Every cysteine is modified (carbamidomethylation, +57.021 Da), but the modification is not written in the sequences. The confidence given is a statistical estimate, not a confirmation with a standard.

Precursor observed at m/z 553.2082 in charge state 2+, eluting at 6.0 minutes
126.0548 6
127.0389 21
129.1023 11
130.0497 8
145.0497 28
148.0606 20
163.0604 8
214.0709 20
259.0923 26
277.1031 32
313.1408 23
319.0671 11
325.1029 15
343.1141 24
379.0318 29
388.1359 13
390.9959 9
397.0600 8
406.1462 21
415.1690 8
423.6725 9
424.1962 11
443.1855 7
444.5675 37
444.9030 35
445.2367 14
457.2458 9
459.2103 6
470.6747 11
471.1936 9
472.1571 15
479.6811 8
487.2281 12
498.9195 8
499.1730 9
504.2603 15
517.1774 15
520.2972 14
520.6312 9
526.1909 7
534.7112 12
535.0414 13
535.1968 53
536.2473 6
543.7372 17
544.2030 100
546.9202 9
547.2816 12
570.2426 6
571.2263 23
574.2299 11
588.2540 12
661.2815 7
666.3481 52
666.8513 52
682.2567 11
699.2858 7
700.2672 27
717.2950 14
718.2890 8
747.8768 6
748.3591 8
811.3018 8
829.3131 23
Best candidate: FNHDGEEEE
Est. probability: 98%
Molecular formula: C45H60N12O21
Theoretical neutral mass: 1104.3996 Da
Precursor error: +2.0 ppm
Intensity explained: 31%
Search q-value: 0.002
Taxon: Homo sapiens
Measured neutral mass: 1104.402 Da
Annotated peaks: 148.0606 y1 | 277.1031 y2 | 406.1462 y3 | 571.2263 b5 | 700.2672 b6 | 829.3131 b7 | 479.6811 b8++ | 130.0497 y1-H2O | 259.0923 y2-H2O | 388.1359 y3-H2O | 517.1774 y4-H2O | 682.2567 b6-H2O | 811.3018 b7-H2O | 470.6747 b8-H2O++ | 544.2030 p-H2O++

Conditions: The specimen is from Homo sapiens. Sample details: strain: A375; material: melanoma cells; genotype: wild type; extract: MHC class I immunopeptides (mild acid elution); method: Orbitrap Astral, data dependent acquisition. A protease was not used on the sample before the peptides were measured. Fragmentation type: HCD.